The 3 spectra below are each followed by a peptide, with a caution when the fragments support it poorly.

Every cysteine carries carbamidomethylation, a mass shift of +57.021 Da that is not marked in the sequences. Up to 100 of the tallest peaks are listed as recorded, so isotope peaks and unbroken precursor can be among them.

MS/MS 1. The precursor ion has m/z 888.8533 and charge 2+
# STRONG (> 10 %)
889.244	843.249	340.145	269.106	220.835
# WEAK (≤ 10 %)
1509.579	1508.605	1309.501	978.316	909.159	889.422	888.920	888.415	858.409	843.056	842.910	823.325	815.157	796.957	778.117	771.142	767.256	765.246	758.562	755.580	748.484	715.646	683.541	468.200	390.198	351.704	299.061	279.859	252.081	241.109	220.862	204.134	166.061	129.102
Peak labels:
y1-18	129.10
y2	204.13
a2	241.11
b2	269.11
b3	340.15
y4	390.20
b4	468.20
y15^2	823.33
y12	1309.50
y14	1508.61
Peptide matches:
* MHAQTEDDDQTDGEGK 90%
Monoisotopic mass: 1775.6904 Da; Intensity explained: 19%; Source protein: Membrane associated histidine-rich protein 1 (PF3D7_1370300, C0H5L9); Observed mass: 1775.692 Da; Cleavage: one end was not made by the enzyme

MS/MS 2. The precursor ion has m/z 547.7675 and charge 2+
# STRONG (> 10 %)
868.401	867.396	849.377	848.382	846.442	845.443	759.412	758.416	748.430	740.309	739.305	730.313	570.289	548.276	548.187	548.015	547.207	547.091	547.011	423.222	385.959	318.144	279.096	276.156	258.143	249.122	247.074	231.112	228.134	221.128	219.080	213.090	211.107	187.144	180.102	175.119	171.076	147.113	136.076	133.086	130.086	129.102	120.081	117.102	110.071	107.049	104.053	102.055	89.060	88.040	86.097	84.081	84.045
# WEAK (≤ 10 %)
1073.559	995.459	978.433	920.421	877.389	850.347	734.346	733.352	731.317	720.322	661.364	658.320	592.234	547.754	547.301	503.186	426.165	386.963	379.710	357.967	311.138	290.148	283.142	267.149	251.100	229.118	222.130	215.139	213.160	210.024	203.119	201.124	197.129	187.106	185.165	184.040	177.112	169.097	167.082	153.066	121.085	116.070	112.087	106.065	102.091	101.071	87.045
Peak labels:
Q-17 immonium	84.05
K-17 immonium	84.08
Q immonium	101.07
F immonium	120.08
F immonium+i	121.09
y1-18	129.10
y1-17	130.09
y1	147.11
y2-17	201.12
b2-17	211.11
b2	228.13
y6	720.32
b6	730.31
b6+i	731.32
y7	867.40
y7+i	868.40
b7	877.39
y8-17	978.43
y8	995.46
Peptide matches:
* VQFFADFAK and a sodium ion in place of a proton (+21.982 Da), position not fixed by the fragments 75%
Observed mass: 1093.520 Da

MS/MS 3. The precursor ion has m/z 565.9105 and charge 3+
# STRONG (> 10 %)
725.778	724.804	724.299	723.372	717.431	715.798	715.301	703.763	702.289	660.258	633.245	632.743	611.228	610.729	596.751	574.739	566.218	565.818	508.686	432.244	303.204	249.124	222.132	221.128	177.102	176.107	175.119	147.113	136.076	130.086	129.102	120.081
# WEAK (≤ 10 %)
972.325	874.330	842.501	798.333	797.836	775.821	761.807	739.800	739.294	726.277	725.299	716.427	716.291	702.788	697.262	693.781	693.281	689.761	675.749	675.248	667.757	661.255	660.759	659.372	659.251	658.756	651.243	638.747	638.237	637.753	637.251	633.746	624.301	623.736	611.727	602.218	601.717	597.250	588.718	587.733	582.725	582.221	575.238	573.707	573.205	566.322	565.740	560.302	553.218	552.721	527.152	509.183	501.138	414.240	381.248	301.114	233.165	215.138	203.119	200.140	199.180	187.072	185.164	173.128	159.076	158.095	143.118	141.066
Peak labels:
F immonium	120.08
y1-18	129.10
y1-17	130.09
Y immonium	136.08
y1	147.11
int. EG-28	159.08
int. EG	187.07
a2	221.13
a2+i	222.13
b2	249.12
y3	303.20
y4-18	414.24
y4	432.24
y11-18^2	658.76
y11-17^2	659.25
y11^2	667.76
y12-18^2	715.30
y12-17^2	715.80
y12^2	724.30
y12^2+i	724.80
y13^2	797.84
y13^2+i	798.33
Peptide matches:
* TFLENNQYTDEGVK with a calcium ion in place of two protons (+37.947 Da); the site is not settled 90%
Source protein: Phosphoethanolamine N-methyltransferase (PMT, Q8IDQ9); Observed mass: 1694.710 Da

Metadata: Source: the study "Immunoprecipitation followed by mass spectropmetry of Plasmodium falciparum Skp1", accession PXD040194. Sample species: Plasmodium falciparum 3D7. The proteins underwent trypsin digestion. Mass spectrometer Q Exactive HF, fragmentation HCD.